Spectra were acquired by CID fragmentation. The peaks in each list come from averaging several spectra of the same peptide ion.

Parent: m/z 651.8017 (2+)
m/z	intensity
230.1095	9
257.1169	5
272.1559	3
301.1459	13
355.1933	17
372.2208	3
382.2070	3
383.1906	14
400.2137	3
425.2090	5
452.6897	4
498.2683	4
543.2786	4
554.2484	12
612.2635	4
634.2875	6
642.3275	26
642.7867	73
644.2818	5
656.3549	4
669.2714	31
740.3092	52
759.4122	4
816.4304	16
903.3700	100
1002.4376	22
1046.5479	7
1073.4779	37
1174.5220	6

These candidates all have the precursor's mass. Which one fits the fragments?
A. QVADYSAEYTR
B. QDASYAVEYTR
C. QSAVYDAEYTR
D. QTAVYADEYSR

The answer is QTAVYADEYSR, option D. Counting the matched b and y ions gives 1 for A, 1 for B, 1 for C and 11 for D.

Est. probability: 0.99
Explained peaks: y(3)+ +YSR (425.2090), y(4)+ +E (554.2484), y(5)+ +D (669.2714), y(6)+ +A (740.3092), y(7)+ +Y (903.3700), y(8)+ +V (1002.4376), y(9)+ +A (1073.4779), y(10)+ +T (1174.5220), b(2)+ +QT (230.1095), b(3)+ +A (301.1459), b(4)+ +V (400.2137), b(4)-H2O+ (382.2070), b(4)-NH3+ (383.1906), a(4)+ (372.2208), parent-H2O++ (642.7867), TAV internal (272.1559)